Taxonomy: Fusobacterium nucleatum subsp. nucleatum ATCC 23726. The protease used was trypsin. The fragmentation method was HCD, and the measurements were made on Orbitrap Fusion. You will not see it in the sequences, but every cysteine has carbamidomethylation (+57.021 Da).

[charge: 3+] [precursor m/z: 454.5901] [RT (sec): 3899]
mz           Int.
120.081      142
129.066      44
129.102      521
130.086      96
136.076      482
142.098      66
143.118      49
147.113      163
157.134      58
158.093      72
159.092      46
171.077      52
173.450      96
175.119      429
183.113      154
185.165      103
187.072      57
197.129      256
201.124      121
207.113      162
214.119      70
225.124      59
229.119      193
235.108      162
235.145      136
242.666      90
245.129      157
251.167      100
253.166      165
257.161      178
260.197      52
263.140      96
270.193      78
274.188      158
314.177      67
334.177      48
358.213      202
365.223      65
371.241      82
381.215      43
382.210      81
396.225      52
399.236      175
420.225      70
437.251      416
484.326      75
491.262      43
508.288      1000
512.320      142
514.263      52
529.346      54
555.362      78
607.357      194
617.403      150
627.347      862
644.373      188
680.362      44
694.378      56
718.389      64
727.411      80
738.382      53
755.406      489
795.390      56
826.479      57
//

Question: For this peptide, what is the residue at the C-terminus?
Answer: It is arginine (R).

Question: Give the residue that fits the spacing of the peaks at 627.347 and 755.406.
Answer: The peaks are 128.059 apart, matching glutamine (Q) with residue mass 128.059.

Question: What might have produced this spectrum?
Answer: LRELDQVAYVR
Probability correct: 99%
Next best: none in contention

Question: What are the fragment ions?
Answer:
* 175.119 = y1
* 274.188 = y2
* 437.251 = y3
* 508.288 = y4
* 607.357 = y5
* 270.193 = b2
* 399.236 = b3
* 512.320 = b4
* 627.347 = b5
* 314.177 = b5^2
* 755.406 = b6
* 158.093 = y1-NH3
* 257.161 = y2-NH3
* 420.225 = y3-NH3
* 491.262 = y4-NH3
* 718.389 = y6-NH3
* 253.166 = b2-NH3
* 382.210 = b3-NH3
* 738.382 = b6-NH3
* 371.241 = a3
* 484.326 = a4
* 727.411 = a6
* 201.124 = int LD-CO
* 207.113 = int AY-CO
* 229.119 = int LD
* 235.108 = int AY
* 235.145 = int YV-CO
* 263.140 = int YV
* 334.177 = int VAY
* 514.263 = int RELD
* 136.076 = Y immonium

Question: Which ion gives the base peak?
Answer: The ion observed at m/z 508.288 is y4. It represents the last 4 residues (AYVR), charge 1+.

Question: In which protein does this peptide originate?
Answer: Transcriptional repressor NrdR (nrdR, Q8R605), residues 115 to 125.

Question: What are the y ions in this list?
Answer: y1, y2, y3, y4 and y5.